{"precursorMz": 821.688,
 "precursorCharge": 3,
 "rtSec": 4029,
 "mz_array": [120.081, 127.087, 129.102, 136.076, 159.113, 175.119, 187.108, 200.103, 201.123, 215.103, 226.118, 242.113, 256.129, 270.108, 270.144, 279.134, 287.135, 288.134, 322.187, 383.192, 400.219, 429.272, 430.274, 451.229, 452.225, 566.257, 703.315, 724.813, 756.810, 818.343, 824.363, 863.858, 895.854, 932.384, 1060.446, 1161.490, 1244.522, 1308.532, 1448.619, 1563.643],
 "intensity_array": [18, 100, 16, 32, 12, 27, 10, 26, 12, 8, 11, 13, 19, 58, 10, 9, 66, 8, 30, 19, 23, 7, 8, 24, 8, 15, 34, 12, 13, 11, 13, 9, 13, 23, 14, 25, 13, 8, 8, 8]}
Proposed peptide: DK[+43.0058]LSSVYDGFM[+15.9949]TQNDHDEFR
Confidence in the match: moderate, 80%
Alternative assignments: [+43.0058]-DKLSSVYDGFM[+15.9949]TQNDHDEFR [very low, 10%]
The site of the modification is ambiguous.
What each peak is for the first candidate:
mz,ion
175.12,y1
322.19,y2
451.23,y3
226.12,y3^2+
566.26,y4
703.32,y5
818.34,y6
932.38,y7
1060.45,y8
1161.49,y9
1308.53,y10
756.81,y12^2+
895.85,y14^2+
287.14,b2
400.22,b3
1244.52,y10-CH4SO
1448.62,y12-CH4SO
724.81,y12-CH4SO^2+
1563.64,y13-CH4SO
863.86,y14-CH4SO^2+
270.11,b2-NH3
383.19,b3-NH3
279.13,b5-NH3^2+
159.11,int. SV-CO
187.11,int. SV
201.12,int. LS
120.08,Imm-F
136.08,Imm-Y

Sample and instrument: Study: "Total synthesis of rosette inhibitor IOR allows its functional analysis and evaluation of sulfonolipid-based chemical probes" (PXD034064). Protease: trypsin.